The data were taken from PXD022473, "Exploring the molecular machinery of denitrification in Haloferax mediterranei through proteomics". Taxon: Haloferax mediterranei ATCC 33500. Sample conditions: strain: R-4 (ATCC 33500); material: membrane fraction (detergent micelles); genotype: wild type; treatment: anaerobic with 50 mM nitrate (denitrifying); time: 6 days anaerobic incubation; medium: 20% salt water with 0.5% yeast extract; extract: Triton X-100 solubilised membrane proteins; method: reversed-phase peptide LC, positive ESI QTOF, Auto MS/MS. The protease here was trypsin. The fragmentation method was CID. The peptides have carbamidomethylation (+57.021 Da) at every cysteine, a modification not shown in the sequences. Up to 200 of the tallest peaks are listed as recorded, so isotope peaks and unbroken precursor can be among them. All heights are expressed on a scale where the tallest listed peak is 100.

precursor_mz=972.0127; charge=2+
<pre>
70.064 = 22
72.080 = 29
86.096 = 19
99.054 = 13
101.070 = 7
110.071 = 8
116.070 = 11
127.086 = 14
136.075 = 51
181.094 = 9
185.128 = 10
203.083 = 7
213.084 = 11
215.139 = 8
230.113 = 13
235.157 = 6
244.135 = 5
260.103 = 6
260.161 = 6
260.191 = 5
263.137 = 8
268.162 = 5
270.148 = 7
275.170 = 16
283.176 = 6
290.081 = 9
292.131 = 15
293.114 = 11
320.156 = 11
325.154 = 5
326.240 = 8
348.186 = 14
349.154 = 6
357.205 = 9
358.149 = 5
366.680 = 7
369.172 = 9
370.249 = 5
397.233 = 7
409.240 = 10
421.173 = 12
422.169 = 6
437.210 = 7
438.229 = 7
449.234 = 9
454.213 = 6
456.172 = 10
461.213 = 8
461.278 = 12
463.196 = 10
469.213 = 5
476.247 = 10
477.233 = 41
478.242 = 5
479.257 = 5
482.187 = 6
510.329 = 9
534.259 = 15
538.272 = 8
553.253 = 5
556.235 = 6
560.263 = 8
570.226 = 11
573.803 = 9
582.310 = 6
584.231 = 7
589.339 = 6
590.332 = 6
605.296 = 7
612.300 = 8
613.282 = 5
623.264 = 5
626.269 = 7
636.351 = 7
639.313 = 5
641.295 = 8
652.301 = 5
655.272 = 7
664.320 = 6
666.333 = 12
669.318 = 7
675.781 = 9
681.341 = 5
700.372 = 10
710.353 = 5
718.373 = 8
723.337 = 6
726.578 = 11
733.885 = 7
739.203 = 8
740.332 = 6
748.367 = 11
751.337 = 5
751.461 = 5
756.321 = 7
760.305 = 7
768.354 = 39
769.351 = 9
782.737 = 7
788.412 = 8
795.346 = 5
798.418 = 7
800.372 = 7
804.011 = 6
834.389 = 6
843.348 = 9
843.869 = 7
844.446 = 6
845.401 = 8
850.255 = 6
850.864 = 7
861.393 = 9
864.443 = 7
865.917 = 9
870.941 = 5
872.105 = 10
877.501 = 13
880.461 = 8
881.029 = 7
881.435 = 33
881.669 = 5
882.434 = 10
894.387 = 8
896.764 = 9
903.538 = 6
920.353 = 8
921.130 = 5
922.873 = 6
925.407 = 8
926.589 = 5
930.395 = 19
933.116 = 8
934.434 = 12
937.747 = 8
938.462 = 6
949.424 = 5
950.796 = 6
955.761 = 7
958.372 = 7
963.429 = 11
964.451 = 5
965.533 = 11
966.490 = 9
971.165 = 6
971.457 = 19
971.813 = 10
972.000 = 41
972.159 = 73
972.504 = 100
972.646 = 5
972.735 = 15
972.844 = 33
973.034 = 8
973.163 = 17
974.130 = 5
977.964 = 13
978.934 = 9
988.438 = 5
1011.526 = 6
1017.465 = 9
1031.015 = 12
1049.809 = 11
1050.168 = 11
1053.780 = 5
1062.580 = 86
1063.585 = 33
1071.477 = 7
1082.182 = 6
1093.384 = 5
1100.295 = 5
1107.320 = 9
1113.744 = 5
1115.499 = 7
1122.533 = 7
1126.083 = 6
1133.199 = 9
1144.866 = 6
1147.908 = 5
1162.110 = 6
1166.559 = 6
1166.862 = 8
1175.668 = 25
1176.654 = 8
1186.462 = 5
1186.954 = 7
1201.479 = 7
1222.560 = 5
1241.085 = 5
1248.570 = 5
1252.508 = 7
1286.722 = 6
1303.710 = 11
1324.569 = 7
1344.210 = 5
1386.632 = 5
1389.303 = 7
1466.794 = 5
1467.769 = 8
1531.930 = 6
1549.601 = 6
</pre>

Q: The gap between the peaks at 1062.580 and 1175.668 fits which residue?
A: Here the gap is 113.088, a match for leucine or isoleucine (L/I) with its residue mass of 113.084.

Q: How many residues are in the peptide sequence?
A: Number of residues: 16.

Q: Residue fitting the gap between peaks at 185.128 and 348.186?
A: The distance between the peaks is 163.058, which fits the residue mass of tyrosine (Y), 163.063.

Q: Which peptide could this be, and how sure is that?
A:
#1 LAYEYQIPSIVLYDQK [0.99]

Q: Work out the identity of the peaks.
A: 70.064 Imm-P; 72.080 Imm-V; 86.096 Imm-L/I; 101.070 Imm-Q; 136.075 Imm-Y; 185.128 b2; 275.170 y2; 326.240 internal-IVL; 348.186 b3; 421.173 internal-EYQ; 449.234 a4; 456.172 internal-YEY; 477.233 b4; 510.329 internal-PSIVL; 553.253 y4; 584.231 internal-YEYQ; 666.333 y5; 733.885 y12++; 751.337 b6-NH3; 768.354 b6; 769.351 b6 M+1; 798.418 y13++; 870.941 y14-H2O++; 881.435 b7; 882.434 b7 M+1; 965.533 y8; 1062.580 y9; 1063.585 y9 M+1; 1175.668 y10; 1303.710 y11; 1466.794 y12